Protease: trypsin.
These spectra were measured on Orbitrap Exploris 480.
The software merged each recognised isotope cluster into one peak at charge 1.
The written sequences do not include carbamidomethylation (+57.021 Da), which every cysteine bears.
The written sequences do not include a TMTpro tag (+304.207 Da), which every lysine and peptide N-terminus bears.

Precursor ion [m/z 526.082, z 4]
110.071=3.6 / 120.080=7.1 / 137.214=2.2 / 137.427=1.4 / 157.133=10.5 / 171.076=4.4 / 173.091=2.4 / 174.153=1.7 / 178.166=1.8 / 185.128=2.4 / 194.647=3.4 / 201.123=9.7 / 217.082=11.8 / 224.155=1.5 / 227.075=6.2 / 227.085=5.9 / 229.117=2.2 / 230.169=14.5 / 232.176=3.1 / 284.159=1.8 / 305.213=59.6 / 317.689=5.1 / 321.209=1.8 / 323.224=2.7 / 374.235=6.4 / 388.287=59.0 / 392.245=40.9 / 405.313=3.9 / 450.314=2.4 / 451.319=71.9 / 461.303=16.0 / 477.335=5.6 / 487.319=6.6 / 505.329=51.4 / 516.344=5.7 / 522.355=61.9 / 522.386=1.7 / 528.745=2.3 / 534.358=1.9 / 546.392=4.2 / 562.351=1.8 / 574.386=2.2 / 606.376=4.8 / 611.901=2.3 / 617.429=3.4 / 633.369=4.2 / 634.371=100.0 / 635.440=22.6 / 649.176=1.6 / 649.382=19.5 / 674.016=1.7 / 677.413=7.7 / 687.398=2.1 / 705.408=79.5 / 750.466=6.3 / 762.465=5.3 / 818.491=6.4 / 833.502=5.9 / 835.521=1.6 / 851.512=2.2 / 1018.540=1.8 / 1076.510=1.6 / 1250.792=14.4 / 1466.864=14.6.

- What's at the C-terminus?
  Residue: lysine (K).

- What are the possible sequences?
  SIEALKTDLAK [firm]

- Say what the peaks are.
  157.133: int(AL-CO); 185.128: int(AL); 201.123: int(DL-CO); 217.082: int(TD); 229.117: int(DL); 305.213: tag ion; 392.245: b1; 451.319: y1; 477.335: a2; 487.319: b2-H2O; 505.329: b2; 516.344: int(KT-H2O); 522.355: y2; 534.358: int(KT); 546.392: int(LK); 606.376: a3; 617.429: y3-H2O; 634.371: b3; 635.440: y3; 649.382: int(KTD); 677.413: a4; 687.398: b4-H2O; 705.408: b4; 750.466: y4; 762.465: int(LKTD); 818.491: b5; 833.502: y5-H2O; 851.512: y5; 1250.792: b6; 1466.864: b8